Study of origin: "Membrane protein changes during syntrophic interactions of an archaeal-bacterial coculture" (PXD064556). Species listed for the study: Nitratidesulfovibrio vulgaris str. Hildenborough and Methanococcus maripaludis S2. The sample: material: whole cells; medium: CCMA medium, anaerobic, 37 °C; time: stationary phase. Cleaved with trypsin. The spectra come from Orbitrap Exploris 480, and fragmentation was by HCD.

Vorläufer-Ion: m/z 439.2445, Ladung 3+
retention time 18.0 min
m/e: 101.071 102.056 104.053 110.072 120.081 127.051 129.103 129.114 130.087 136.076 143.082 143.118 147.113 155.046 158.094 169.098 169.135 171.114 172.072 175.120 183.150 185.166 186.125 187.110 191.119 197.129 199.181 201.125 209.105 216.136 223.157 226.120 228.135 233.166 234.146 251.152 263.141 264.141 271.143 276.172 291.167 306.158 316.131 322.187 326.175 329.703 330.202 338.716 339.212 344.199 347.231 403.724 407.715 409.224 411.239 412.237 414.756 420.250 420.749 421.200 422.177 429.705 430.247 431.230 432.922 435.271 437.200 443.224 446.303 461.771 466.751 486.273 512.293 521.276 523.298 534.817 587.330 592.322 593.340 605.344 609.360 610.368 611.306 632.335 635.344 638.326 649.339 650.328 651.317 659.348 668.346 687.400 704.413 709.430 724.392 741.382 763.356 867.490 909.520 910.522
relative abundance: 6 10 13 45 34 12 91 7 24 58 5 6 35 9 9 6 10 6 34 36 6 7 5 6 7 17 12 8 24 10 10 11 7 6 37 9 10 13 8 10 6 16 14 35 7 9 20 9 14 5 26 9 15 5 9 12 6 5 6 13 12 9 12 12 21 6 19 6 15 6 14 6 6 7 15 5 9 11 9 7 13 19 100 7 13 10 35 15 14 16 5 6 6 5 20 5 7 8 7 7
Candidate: GNVLAHIPAHMR 99%
Molecular formula: C57H94N20O14S
Calculated mass: 1314.6979 Da
Mass error: +10.4 ppm
Matched intensity: 30%
Protein: Thiazole synthase (thiG, Q72AA3)
Organism: Nitratidesulfovibrio vulgaris
Precursor neutral mass: 1314.712 Da
Order not fixed by the main ion series: G1-N2, P8-A9
Annotated peaks:
- 104.053: imm M
- 110.072: imm H
- 129.114: imm R
- 155.046: b2-NH3
- 158.094: y1-NH3
- 172.072: b2
- 175.120: y1
- 271.143: b3
- 306.158: y2
- 322.187: int(LAH)
- 344.199: b7-H2O++
- 431.230: y7++
- 435.271: int(LAHI)
- 437.200: int(PAHM)
- 443.224: y3
- 466.751: y8++
- 523.298: y9++
- 592.322: b6
- 611.306: y5
- 687.400: b7-H2O
- 724.392: y6
Looks chimeric with: GGLGAVMGSK, charge 2, m/z 438.74; its peaks: y1 147.113, b3 228.135, y2 234.146, y3 291.167, y5 521.276, y7 649.339